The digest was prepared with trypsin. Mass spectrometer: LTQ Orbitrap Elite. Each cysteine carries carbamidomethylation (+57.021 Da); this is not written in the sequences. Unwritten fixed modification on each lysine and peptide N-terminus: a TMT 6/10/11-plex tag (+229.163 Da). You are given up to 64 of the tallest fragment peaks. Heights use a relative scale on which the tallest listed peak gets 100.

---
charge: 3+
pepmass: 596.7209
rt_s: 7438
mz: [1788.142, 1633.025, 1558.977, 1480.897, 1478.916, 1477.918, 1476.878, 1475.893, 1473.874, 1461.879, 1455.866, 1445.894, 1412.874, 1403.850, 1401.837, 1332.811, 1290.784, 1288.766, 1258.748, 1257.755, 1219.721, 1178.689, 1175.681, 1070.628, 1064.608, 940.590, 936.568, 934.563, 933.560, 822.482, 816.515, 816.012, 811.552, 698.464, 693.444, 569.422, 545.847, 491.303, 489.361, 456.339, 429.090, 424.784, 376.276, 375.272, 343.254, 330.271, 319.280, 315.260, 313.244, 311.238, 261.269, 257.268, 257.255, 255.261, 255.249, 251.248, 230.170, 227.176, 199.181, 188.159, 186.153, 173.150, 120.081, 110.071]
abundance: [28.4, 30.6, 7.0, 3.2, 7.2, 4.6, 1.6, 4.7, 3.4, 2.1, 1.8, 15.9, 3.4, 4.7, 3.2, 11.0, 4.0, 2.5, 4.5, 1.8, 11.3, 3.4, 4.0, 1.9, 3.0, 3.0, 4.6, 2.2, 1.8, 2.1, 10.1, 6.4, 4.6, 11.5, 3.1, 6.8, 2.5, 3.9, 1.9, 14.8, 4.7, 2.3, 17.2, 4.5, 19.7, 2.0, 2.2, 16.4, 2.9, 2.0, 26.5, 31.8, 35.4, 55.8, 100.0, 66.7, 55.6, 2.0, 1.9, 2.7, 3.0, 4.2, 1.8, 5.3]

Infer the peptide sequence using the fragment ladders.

The precursor is at m/z 596.7209, its charge is 3+, and its neutral mass is 1787.141 Da.

y series, read from the C-terminus, starting from water plus a proton (19.018):
y1 376.276: +357.258 = K(+229.16)
y2 491.303: +115.027 = D
y ion 1219.721: +728.418 = a stretch of undetermined residues
y ion 1332.811: +113.090 = L/I
y ion 1445.894: +113.083 = L/I
Going from the last y ion to the whole peptide (MH+): 342.25 = L/I with the terminal +229.16

With a proton (1.007) as the starting point, the b ladder from the N-terminus reads:
b1 343.254: +342.247 = L/I with the terminal +229.16
b2 456.339: +113.085 = L/I
b3 569.422: +113.083 = L/I
b4 698.464: +129.042 = E
b5 811.552: +113.088 = L/I
b6 940.590: +129.038 = E
b8 1412.874: +472.284 = possibly D + K(+229.16) (order not shown)
Between the last b ion and the whole peptide (MH+ - H2O): 357.26 = K(+229.16)

The complement of y 491.303 lies 357.26 from b 940.590: K(+229.16)

So the match is IILELEKDK, and its mass works out to 1787.138 Da. Caveat: nothing in these steps tells L from I.

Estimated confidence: 99%
Interpreted peaks:
230.170 intact tag
315.260 a_1
343.254 b_1
376.276 y_1
424.784 y_3^2
456.339 b_2
491.303 y_2
545.847 y_5^2
569.422 b_3
698.464 b_4
811.552 b_5
940.590 b_6
1219.721 y_6
1332.811 y_7
1412.874 b_8
1445.894 y_8
1788.142 precursor